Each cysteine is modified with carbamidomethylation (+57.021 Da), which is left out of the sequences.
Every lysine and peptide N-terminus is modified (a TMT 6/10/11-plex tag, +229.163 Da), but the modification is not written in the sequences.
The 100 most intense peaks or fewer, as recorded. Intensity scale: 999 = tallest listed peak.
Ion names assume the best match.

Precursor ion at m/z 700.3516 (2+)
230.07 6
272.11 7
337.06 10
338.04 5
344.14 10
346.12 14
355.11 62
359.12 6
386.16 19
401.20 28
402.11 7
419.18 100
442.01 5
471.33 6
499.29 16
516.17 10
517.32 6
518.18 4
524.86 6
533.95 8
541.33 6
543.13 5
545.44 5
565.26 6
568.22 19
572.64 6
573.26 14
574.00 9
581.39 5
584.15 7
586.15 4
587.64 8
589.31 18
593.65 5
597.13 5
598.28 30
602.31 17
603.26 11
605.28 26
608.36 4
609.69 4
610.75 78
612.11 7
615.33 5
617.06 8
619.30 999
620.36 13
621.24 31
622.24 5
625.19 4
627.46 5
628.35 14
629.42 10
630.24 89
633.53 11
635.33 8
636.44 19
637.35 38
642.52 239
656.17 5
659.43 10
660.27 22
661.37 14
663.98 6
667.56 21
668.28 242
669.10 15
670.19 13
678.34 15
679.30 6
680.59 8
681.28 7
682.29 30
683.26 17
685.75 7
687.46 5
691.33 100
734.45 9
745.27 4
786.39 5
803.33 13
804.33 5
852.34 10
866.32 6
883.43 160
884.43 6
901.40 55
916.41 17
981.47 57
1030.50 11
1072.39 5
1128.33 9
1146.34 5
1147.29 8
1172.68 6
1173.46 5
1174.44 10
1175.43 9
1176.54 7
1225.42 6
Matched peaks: y3 419.18, y7 901.40, b6 981.47, y3-18 401.20, b4-17 682.29, b6-98 883.43, precursor-18(2+) 691.33, y3-18 isotope 402.11, b6-98 isotope 884.43
Rank 1: RISLS[+79.9663]DM[+15.9949]PR 0.70; alternatively RIS[+79.9663]LSDM[+15.9949]PR 0.30
The fragments leave the site open.
From protein: MYND-type zinc finger-containing chromatin reader ZMYND8 (ZMYND8, Q9ULU4)
Neutral mass: 1398.689 Da

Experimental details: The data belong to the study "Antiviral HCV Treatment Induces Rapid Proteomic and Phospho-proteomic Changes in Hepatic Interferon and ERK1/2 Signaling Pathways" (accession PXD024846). Biological source: Homo sapiens. Sample details: material: liver biopsy; clinical group: chronic hepatitis C virus infection; treatment: before and after direct-acting antiviral therapy mixed in TMT plex. MS used: Orbitrap Fusion. Fragment masses are of low resolution, good to about 0.5 m/z.